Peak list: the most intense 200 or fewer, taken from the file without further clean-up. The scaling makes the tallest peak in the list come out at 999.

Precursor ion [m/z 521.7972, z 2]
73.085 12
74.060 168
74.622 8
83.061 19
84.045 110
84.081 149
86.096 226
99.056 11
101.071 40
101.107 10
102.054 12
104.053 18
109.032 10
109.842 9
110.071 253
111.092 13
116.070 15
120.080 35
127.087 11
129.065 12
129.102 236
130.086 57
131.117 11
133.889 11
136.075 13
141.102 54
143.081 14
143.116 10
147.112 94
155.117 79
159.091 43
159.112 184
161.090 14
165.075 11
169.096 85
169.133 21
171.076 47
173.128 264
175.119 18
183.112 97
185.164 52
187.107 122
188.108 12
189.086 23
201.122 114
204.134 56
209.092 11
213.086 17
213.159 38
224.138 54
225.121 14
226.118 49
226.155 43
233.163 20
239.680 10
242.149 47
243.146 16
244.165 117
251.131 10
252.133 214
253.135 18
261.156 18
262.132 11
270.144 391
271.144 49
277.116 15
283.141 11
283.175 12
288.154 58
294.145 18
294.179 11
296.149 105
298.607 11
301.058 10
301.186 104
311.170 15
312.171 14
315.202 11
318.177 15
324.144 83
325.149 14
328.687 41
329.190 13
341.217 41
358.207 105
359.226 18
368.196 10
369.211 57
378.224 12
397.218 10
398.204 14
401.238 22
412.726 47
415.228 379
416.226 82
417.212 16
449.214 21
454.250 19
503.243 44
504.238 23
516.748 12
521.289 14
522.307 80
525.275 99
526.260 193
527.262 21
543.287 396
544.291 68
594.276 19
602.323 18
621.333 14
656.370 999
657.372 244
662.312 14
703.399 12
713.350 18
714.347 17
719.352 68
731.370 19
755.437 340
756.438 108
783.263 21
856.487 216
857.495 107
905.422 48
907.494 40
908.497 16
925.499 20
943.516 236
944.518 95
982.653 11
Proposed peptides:
1. VSTVIQGGGPK (prob. 99%)
Elemental formula: C45H79N13O15
Calculated monoisotopic mass: 1041.5819 Da
Precursor mass error: -1.9 ppm
Explained intensity: 73%
Assigned peaks: 147.112: y1+, 244.165: y2+, 301.186: y3+, 358.207: y4+, 415.228: y5+, 543.287: y6+, 656.370: y7+, 328.687: y7++, 755.437: y8+, 378.224: y8++, 856.487: y9+, 943.516: y10+, 187.107: b2+, 288.154: b3+, 129.102: y1-H2O+, 130.086: y1-NH3+, 226.155: y2-H2O+, 283.175: y3-H2O+, 398.204: y5-NH3+, 526.260: y6-NH3+, 925.499: y10-H2O+, 169.096: b2-H2O+, 270.144: b3-H2O+, 369.211: b4-H2O+, 159.112: a2+, 161.090: int. ST-CO, 171.076: int. ST-H2O, 173.128: int. TV-CO, 183.112: int. TV-H2O, 185.164: int. VI-CO, 189.086: int. ST, 201.122: int. TV, 213.159: int. VI, 242.149: int. IQ, 341.217: int. VIQ, 401.238: int. STVI, 74.060: immonium T, 84.045: immonium Q-NH3, 84.081: immonium K-NH3, 86.096: immonium L/I, 101.071: immonium Q, 101.107: immonium K, 188.108: b2+ M+1, 329.190: y7++ M+1, 527.262: y6-NH3+ M+1, 544.291: y6+ M+1, 657.372: y7+ M+1, 756.438: y8+ M+1, 857.495: y9+ M+1, 944.518: y10+ M+1
Likely also present: HWGGGVMGNK, charge 2, m/z 521.75; its peaks: 261.156: y2+, 318.177: y3+, 324.144: b2+, 449.214: y4+, 594.276: b6+, 719.352: y8+, 905.422: y9+

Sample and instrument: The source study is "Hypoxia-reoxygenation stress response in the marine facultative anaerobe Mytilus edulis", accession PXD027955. The sample is from Mytilus edulis. Sample conditions: material: digestive gland mitochondria; extract: phosphoprotein enrichment; treatment: normoxic control. The protease here was trypsin. Instrument | Q Exactive.